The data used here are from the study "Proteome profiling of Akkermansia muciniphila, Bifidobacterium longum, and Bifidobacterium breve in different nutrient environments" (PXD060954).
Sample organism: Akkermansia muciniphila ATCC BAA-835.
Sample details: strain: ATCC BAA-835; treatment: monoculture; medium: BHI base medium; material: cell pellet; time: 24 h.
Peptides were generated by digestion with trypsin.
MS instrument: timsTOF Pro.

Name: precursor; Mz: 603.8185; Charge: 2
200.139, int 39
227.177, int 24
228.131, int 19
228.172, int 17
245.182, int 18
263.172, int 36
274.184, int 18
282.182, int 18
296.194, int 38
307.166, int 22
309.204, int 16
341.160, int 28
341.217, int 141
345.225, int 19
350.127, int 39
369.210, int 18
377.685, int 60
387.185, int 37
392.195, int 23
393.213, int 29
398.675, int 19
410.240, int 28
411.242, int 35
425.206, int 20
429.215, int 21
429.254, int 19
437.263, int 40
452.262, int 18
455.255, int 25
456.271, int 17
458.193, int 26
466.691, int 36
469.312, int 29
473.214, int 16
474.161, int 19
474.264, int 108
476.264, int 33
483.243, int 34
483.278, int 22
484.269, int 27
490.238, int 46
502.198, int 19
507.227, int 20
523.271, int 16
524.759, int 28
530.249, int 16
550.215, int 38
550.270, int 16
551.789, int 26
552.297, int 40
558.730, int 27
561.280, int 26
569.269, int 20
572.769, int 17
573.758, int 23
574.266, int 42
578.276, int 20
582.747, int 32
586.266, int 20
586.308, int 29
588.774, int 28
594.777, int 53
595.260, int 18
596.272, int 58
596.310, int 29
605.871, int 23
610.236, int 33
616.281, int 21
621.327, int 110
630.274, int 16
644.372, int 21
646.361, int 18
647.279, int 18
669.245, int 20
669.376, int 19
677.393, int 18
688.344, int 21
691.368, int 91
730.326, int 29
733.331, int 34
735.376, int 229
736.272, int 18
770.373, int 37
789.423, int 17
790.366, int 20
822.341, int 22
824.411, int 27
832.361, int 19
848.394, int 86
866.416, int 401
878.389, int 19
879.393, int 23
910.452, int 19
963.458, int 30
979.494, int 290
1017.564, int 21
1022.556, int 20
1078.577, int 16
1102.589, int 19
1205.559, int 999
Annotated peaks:
345.225: y3 +GLR
474.264: y4 +Q(deam)
621.327: y5 +F
735.376: y6 +N
866.416: y7 +M
979.494: y8 +I
228.131: b2 +NL
341.217: b3 +I
586.308: b5 +MN
425.206: y7-NH3++
569.269: b5-NH3
200.139: a2
Top candidate: NLIMNFQ(deam)GLR [99%]
Chemical formula: C53H87N15O15S
Calculated monoisotopic mass: 1205.6227 Da
Source protein: Uncharacterized protein (Amuc_0362, B2UMZ5)
Protein positions: 96-105
Protein's organism: Akkermansia muciniphila
Measured neutral mass: 1205.622 Da
Order not fixed by the main ion series: N1-L2, G8-R10